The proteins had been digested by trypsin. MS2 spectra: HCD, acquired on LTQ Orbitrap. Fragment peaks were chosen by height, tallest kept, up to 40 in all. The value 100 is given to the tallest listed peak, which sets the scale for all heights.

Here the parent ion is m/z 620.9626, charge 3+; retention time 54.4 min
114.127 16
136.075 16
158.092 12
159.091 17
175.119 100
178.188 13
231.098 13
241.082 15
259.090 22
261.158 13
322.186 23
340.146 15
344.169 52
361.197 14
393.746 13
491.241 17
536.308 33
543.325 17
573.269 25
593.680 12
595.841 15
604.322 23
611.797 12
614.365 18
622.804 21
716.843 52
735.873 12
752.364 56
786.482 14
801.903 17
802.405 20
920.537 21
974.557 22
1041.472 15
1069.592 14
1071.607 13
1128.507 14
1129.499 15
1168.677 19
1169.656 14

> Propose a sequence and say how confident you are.
EEVASTVSSSYRNEFR (99%)

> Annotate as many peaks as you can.
175.119 y(1); 752.364 y(13)++; 716.843 y(12)++; 573.269 y(9)++; 322.186 y(2); 259.090 b(2); 622.804 y(10)++; 802.405 y(14)++ iso1; 801.903 y(14)++; 136.075 immonium Y; 340.146 b(3)-H2O; 241.082 b(2)-H2O; 1041.472 y(8)-NH3; 1128.507 y(9)-NH3; 231.098 a(2); 158.092 y(1)-NH3